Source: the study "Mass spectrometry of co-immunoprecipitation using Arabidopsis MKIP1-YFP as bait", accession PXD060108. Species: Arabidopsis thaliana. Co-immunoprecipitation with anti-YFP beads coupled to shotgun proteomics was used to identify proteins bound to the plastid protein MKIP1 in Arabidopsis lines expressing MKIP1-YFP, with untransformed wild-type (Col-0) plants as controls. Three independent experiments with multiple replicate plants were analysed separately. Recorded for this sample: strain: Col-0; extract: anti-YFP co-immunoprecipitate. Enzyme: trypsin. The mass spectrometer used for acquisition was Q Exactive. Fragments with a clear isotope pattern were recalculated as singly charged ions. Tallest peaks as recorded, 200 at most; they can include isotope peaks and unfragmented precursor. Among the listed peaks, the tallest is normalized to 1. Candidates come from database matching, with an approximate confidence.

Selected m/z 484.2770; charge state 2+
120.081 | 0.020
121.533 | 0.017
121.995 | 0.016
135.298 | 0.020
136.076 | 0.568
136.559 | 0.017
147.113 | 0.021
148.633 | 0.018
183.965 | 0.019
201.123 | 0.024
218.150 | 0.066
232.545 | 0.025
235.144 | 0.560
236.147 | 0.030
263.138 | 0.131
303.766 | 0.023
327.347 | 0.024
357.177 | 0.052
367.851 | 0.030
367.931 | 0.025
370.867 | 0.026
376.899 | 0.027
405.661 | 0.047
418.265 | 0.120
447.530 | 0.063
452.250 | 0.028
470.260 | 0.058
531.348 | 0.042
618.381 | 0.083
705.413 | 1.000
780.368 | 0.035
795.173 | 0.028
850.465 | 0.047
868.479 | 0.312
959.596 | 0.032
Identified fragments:
y1 +K	147.11
y2 +A	218.15
y4 +SL	418.27
y5 +I	531.35
y6 +S	618.38
y7 +S	705.41
y8 +Y	868.48
b2 +VY	263.14
y2-NH3	201.12
y8-H2O	850.47
a2	235.14
imm(Y)	136.08
a2 iso1	236.15
First choice: VYSSISLAK (99%)
PTMs: none
Calculated mass: 966.5386 Da
Share of listed intensity explained: 82%
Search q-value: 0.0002
Measured neutral mass: 966.539 Da